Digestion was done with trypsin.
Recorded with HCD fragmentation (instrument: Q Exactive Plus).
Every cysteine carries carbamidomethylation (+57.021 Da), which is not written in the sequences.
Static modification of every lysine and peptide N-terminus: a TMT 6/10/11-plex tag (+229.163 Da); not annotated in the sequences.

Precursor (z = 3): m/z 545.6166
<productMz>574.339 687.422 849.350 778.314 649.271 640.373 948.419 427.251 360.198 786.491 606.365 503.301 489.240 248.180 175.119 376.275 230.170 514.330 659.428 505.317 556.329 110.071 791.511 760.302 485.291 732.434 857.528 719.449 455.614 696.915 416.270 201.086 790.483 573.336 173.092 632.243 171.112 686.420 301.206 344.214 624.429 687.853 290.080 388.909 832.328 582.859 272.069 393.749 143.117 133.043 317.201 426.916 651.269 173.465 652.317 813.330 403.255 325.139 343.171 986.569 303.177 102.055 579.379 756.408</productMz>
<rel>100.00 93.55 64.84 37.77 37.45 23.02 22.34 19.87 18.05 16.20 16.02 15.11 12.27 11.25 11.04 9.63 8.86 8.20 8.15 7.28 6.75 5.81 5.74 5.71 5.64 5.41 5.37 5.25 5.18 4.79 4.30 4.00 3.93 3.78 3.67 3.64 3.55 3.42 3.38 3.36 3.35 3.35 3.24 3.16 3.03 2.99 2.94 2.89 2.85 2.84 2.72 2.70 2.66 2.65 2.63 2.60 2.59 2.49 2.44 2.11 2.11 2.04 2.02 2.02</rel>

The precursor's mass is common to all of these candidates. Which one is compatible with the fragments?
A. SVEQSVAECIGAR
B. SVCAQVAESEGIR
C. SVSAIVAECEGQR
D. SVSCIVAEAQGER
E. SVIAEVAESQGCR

Final answer: C, SVSAIVAECEGQR. Matched b and y ions stand at 4 for A, 3 for B, 17 for C, 5 for D and 3 for E.

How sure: 99%
Matched peaks:
- 102.055: immonium E
- 133.043: immonium C(cam)
- 143.117: int. VA-CO
- 171.112: int. VA
- 173.092: int. AE-CO
- 175.119: y1
- 201.086: int. AE
- 230.170: tag ion
- 272.069: int. EC-H2O
- 290.080: int. EC
- 303.177: y2
- 317.201: b1
- 325.139: y5++
- 343.171: y3-NH3
- 360.198: y3
- 416.270: b2
- 485.291: b3-H2O
- 489.240: y4
- 503.301: b3
- 556.329: b4-H2O
- 574.339: b4
- 632.243: y5-NH3
- 649.271: y5
- 659.428: a5
- 687.422: b5
- 760.302: y6-H2O
- 778.314: y6
- 786.491: b6
- 832.328: y7-NH3
- 849.350: y7
- 857.528: b7
- 948.419: y8
- 986.569: b8